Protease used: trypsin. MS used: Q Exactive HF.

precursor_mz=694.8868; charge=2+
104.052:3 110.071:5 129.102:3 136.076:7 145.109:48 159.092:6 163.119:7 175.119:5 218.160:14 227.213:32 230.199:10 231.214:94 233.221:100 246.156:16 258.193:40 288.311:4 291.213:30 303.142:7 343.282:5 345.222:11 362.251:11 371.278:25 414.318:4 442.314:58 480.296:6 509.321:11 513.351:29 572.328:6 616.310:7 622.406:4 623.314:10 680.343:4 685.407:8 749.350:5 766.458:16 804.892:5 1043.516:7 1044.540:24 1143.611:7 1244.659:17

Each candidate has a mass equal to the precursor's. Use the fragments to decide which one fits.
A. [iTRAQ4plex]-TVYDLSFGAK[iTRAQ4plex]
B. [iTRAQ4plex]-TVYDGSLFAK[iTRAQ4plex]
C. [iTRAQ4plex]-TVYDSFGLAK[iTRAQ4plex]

It's B: [iTRAQ4plex]-TVYDGSLFAK[iTRAQ4plex].

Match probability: 99%
Assignments: {"291.21": "y1", "362.25": "y2", "509.32": "y3", "622.41": "y4", "766.46": "y6", "1044.54": "y8", "1143.61": "y9", "246.16": "b1", "345.22": "b2", "623.31": "b4", "680.34": "b5", "749.35": "b6-H2O", "218.16": "a1", "480.30": "a3", "136.08": "Y immonium", "145.11": "cleaved tag"}